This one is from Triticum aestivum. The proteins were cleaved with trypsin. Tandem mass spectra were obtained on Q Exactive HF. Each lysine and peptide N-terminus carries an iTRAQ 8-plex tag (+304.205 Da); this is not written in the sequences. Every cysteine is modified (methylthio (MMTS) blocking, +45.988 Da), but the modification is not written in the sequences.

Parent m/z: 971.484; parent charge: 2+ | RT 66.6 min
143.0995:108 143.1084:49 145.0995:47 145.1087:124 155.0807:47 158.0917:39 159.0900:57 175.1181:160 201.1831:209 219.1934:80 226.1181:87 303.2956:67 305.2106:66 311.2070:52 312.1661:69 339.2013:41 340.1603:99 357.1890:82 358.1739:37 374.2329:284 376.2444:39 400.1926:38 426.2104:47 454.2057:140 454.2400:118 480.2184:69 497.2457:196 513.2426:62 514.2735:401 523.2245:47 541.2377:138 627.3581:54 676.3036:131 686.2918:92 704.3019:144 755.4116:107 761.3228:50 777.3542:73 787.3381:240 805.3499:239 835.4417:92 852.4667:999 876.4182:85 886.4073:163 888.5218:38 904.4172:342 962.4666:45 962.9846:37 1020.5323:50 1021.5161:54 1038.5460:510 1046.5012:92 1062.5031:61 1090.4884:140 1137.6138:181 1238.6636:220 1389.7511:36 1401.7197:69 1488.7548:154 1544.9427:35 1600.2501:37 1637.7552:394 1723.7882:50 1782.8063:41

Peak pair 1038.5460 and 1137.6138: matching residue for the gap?
Between the peaks lies a gap of 99.0678, matching valine (V), for which the residue mass is 99.0684.

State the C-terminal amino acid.
Arginine [R].

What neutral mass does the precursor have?
1940.953 Da, i.e. (m/z − 1.00728) × 2.

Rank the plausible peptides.
CSYTVWPGALPGGGAR
How sure: 99%

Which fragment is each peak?
175.1181 y1 | 514.2735 y6 | 627.3581 y7 | 755.4116 y9 | 852.4667 y10 | 1038.5460 y11 | 1137.6138 y12 | 1238.6636 y13 | 1401.7197 y14 | 1488.7548 y15 | 454.2057 b1 | 541.2377 b2 | 704.3019 b3 | 805.3499 b4 | 904.4172 b5 | 1090.4884 b6 | 158.0917 y1-NH3 | 400.1926 y5-NH3 | 497.2457 y6-NH3 | 835.4417 y10-NH3 | 1021.5161 y11-NH3 | 523.2245 b2-H2O | 686.2918 b3-H2O | 787.3381 b4-H2O | 886.4073 b5-H2O | 426.2104 a1 | 513.2426 a2 | 676.3036 a3 | 777.3542 a4 | 876.4182 a5 | 1062.5031 a6 | 962.4666 prec-H2O++ | 155.0807 internal-PG | 226.1181 internal-PGA | 339.2013 internal-PGAL | 340.1603 internal-PGGGA | 159.0900 Imm-W | 305.2106 whole tag

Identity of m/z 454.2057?
mz=454.2057; ion=b1; description=the first residue (C), charge 1+

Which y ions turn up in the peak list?
y1, y6, y7, y9, y10, y11, y12, y13, y14 and y15.

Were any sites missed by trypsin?
It has none.